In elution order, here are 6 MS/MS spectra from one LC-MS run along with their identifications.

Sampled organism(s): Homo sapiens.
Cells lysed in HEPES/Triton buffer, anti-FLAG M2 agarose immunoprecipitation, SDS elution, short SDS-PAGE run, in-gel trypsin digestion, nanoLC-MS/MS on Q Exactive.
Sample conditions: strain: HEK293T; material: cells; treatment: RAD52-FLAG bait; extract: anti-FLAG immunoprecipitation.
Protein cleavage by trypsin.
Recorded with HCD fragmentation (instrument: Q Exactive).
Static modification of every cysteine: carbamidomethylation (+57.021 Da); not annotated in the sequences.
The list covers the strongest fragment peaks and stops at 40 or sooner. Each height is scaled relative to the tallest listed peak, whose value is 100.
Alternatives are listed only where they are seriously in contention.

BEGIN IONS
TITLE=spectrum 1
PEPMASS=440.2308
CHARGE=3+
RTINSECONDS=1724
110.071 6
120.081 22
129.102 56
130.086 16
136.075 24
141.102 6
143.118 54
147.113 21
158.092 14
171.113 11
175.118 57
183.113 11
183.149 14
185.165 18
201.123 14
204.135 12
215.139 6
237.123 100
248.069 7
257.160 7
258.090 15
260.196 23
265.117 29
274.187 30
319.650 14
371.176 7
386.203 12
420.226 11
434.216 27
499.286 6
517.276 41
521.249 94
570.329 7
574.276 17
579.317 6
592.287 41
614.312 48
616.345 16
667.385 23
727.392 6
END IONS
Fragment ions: 175.118: y1 | 274.187: y2 | 434.216: y3 | 521.249: y4 | 592.287: y5 | 386.203: b4 | 499.286: b5 | 614.312: b6 | 727.392: b7 | 158.092: y1-NH3 | 257.160: y2-NH3 | 574.276: y5-H2O | 183.113: b2-NH3
Leading candidate: KAEGLDLASCVR
Confidence: secure, 99%

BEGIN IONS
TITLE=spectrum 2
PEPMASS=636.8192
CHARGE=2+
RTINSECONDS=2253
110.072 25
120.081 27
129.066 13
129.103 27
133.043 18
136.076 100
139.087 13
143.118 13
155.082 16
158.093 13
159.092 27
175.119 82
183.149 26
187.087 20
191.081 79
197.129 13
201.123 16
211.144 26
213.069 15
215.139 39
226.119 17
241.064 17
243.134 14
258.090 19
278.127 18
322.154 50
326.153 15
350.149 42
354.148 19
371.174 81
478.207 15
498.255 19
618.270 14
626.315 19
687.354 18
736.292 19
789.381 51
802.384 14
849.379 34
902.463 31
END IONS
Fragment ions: 175.119: y1 | 498.255: y3 | 626.315: y4 | 789.381: y5 | 902.463: y6 | 258.090: b2 | 371.174: b3 | 158.093: y1-NH3 | 133.043: a1 | 183.149: int(PL-CO) | 211.144: int(PL) | 478.207: int(YQW) | 110.072: immonium H | 136.076: immonium Y | 159.092: immonium W
Leading candidate: CPLLYQWHR
Confidence: secure, 99%

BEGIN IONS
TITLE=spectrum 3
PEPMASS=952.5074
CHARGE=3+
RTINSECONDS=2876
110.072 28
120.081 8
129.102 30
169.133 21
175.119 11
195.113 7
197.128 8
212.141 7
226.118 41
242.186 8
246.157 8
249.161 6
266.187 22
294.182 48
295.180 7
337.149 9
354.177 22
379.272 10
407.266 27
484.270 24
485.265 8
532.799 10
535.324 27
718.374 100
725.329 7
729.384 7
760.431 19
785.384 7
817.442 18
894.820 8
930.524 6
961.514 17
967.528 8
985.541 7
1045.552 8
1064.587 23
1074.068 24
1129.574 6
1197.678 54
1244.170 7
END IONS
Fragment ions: 175.119: y1 | 246.157: y2 | 484.270: y4 | 718.374: y6 | 817.442: y7 | 930.524: y8 | 1197.678: y11 | 961.514: y18²⁺ | 1045.552: y20²⁺ | 1074.068: y21²⁺ | 1244.170: y24²⁺ | 1129.574: y22-NH3²⁺ | 169.133: int(PV-CO) | 195.113: int(PP) | 197.128: int(PV) | 226.118: int(GPA) | 294.182: int(PPV) | 354.177: int(QGPA) | 407.266: int(PPVL) | 535.324: int(PPVLQ) | 110.072: immonium H | 120.081: immonium F
Leading candidate: SSPPVLQGPAPAGFSQHPGLLVPHTHAR
Confidence: probable, 90%

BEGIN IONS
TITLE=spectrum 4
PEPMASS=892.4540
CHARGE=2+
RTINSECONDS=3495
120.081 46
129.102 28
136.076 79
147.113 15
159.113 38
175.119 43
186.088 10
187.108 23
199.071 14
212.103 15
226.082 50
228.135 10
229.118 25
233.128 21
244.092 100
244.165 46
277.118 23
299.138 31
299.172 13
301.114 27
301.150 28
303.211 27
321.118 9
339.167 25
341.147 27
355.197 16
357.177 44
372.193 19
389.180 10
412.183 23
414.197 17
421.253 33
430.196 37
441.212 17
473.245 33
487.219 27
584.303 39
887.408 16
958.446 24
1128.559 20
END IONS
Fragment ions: 147.113: y1 | 244.165: y2 | 584.303: y5 | 887.408: y8 | 958.446: y9 | 1128.559: y11 | 187.108: b2 | 301.150: b3 | 430.196: b4 | 129.102: y1-H2O | 355.197: y3-H2O | 412.183: b4-H2O | 159.113: a2 | 339.167: int(NEI-H2O) | 341.147: int(PNE) | 357.177: int(NEI)
Leading candidate: SVNEILGLAESSPNEPK
Confidence: secure, 99%

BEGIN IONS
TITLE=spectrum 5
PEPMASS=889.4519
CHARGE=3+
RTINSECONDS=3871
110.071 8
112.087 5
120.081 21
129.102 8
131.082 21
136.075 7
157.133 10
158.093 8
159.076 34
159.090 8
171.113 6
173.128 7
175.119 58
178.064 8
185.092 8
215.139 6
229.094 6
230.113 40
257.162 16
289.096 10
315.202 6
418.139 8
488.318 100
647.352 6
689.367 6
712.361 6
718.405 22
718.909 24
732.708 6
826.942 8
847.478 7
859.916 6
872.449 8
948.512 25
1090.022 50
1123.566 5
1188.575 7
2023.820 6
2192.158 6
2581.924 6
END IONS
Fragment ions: 175.119: y1 | 488.318: y4 | 948.512: y8 | 718.405: y12²⁺ | 159.076: b2 | 230.113: b3 | 859.916: b15²⁺ | 1090.022: b19²⁺ | 158.093: y1-NH3 | 257.162: y2-NH3 | 1188.575: b21-NH3²⁺ | 131.082: a2 | 215.139: int(LT) | 112.087: immonium R-NH3 | 120.081: immonium F | 718.909: y12²⁺+i
Leading candidate: SAAIEEERESEFALRPTFDLTVR
Confidence: probable, 90%

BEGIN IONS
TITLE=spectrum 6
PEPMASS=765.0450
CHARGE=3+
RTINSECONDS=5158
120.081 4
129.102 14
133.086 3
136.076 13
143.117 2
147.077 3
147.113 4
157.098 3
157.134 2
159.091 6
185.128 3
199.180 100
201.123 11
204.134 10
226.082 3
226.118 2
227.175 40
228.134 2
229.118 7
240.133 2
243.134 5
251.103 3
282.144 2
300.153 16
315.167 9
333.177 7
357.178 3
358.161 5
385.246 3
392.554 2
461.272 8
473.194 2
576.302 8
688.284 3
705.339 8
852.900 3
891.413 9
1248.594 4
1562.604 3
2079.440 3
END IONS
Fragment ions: 147.113: y1 | 204.134: y2 | 333.177: y3 | 461.272: y4 | 576.302: y5 | 705.339: y6 | 891.413: y7 | 227.175: b2 | 129.102: y1-H2O | 315.167: y3-H2O | 199.180: a2 | 157.134: int(LA-CO) | 185.128: int(LA) | 201.123: int(DL-CO) | 228.134: int(LN) | 229.118: int(DL) | 243.134: int(LE) | 300.153: int(LAD) | 357.178: int(LNE) | 358.161: int(DLE) | 136.076: immonium Y | 159.091: immonium W
Leading candidate: ILADLEDYLNELWEDKEGK
Confidence: probable, 90%